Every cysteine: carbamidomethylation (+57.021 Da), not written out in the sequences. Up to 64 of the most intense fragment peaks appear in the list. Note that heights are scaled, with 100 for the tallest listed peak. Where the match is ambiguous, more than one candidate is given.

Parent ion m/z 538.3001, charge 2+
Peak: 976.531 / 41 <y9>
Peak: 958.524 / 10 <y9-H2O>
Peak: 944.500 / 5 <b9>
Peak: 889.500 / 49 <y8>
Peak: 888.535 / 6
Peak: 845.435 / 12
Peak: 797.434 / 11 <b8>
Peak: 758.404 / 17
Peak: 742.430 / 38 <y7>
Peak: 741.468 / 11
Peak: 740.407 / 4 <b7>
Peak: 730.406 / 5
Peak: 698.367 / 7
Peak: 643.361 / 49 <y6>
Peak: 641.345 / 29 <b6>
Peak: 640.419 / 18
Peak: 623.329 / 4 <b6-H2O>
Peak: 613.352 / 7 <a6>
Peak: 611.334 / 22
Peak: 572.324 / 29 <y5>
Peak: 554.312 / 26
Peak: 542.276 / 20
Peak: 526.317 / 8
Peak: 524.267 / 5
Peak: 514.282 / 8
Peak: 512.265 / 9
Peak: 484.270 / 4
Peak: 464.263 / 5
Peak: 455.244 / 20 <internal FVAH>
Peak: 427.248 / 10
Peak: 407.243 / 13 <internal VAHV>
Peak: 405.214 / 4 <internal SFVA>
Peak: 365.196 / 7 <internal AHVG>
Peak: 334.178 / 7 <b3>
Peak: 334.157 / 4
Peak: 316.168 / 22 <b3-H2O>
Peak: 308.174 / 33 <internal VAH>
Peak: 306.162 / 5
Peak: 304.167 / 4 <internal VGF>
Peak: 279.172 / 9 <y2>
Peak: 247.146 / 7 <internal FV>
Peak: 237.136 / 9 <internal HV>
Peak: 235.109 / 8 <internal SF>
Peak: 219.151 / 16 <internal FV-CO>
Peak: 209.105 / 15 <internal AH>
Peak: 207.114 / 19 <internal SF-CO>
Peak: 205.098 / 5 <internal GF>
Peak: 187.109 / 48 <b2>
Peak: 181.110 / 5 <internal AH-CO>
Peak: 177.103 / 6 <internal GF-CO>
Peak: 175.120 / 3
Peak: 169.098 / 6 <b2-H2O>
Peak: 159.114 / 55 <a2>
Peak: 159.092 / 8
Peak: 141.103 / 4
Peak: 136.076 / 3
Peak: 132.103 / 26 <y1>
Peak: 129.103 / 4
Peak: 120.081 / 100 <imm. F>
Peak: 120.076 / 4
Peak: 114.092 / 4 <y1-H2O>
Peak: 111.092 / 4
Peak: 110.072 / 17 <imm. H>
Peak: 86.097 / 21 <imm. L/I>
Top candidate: VSFVAHVGFL [secure, 99%]
Precursor mass error: -0.5 ppm | Bond coverage: 9 of 9 | Peptide ends: one end was not made by the enzyme | Stretches of unproven order: none

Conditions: Organism of origin: Prevotella intermedia ATCC 25611 = DSM 20706. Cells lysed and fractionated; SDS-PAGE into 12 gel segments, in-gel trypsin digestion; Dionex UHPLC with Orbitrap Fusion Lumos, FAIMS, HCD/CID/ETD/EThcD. Recorded for this sample: strain: ATCC 25611. The digestion used trypsin. Mass spectrometer used: Orbitrap Fusion Lumos.